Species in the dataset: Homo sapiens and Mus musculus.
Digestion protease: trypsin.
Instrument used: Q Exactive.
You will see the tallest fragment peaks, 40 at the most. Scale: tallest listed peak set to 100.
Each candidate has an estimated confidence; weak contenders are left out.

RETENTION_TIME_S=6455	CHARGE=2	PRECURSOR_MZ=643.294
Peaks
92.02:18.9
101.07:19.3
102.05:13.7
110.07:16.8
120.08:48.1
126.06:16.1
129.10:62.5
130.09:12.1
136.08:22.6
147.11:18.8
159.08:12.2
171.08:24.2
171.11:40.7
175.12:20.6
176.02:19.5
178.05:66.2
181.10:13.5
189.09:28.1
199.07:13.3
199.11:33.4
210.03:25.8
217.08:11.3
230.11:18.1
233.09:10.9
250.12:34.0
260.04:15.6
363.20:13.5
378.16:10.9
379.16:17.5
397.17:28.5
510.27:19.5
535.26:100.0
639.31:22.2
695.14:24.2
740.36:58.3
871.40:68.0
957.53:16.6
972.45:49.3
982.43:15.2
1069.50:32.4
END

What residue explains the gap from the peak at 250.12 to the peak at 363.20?
The peaks are 113.08 apart, matching leucine or isoleucine (L/I) with residue mass 113.08.

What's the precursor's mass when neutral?
It is 1284.573 Da, since (m/z − 1.00728) × 2 gives that value.

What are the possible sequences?
ESPTMTEFLCK
Confidence: 99%

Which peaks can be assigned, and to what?
mz,ion
102.05,a1+
120.08,immonium F
129.10,y1-H2O+
130.09,y1-NH3+
147.11,y1+
171.11,int. PT-CO
181.10,int. PT-H2O
189.09,a2+
199.07,b2-H2O+
199.11,int. PT
217.08,b2+
233.09,y2-NH3+
250.12,y2+
363.20,y3+
378.16,int. TEF
397.17,b4-H2O+
510.27,y4+
535.26,y9++
639.31,y5+
740.36,y6+
871.40,y7+
972.45,y8+
1069.50,y9+